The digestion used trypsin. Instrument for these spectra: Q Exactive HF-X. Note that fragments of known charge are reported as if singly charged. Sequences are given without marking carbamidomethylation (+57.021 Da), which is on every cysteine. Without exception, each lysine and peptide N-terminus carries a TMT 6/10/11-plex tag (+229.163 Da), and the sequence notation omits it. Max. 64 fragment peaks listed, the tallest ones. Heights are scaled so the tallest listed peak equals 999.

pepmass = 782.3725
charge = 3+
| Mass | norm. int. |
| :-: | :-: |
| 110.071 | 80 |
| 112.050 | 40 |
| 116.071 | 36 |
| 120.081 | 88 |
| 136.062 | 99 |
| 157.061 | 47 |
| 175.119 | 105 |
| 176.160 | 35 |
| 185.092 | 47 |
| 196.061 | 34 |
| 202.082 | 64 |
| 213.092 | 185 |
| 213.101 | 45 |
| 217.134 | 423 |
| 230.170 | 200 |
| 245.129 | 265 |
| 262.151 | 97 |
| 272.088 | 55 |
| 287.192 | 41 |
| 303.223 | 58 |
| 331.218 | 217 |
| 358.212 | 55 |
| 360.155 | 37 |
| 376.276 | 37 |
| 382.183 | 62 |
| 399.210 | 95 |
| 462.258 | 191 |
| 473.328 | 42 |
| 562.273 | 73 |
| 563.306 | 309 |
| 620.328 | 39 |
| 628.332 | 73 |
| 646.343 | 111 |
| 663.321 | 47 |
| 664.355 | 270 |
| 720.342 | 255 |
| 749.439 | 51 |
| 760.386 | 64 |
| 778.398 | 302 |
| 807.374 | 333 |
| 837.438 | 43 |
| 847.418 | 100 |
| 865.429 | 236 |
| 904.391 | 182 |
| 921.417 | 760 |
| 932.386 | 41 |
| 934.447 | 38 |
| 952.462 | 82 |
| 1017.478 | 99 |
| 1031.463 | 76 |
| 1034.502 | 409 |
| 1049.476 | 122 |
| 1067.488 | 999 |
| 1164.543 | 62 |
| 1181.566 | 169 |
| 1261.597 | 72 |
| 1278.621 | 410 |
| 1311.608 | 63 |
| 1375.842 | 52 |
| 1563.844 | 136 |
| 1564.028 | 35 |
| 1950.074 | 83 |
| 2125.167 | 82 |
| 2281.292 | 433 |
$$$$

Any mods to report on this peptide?
Nope.

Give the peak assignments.
ion	m/z
y_1 +R	175.12
y_2 +S	262.15
y_3 +H	399.21
y_4 +Y	562.27
y_5 +T	663.32
y_6 +G	720.34
y_7 +S	807.37
y_8 +N	921.42
y_9 +L	1034.50
y_10 +F	1181.57
y_11 +P	1278.62
b_1 +T	331.22
b_2 +M	462.26
b_3 +T	563.31
b_4 +T	664.36
b_5 +N	778.40
b_6 +S	865.43
b_7 +S	952.46
b_8 +D	1067.49
b_9 +P	1164.54
b_10 +F	1311.61
y_3-NH3	382.18
y_8-NH3	904.39
y_9-NH3	1017.48
y_11-NH3	1261.60
b_4-H2O	646.34
b_5-H2O	760.39
b_6-H2O	847.42
b_7-H2O	934.45
b_8-H2O	1049.48
a_1	303.22
a_6	837.44
int NS	202.08
int PF-CO	217.13
int PF	245.13
int PFL	358.21
int DPF	360.16
Imm-H	110.07
Imm-F	120.08
whole tag	230.17

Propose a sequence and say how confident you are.
1. TMTTNSSDPFLNSGTYHSR [99%]

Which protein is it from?
Transcriptional coactivator YAP1 (YAP1, P46937), residues 376 to 394.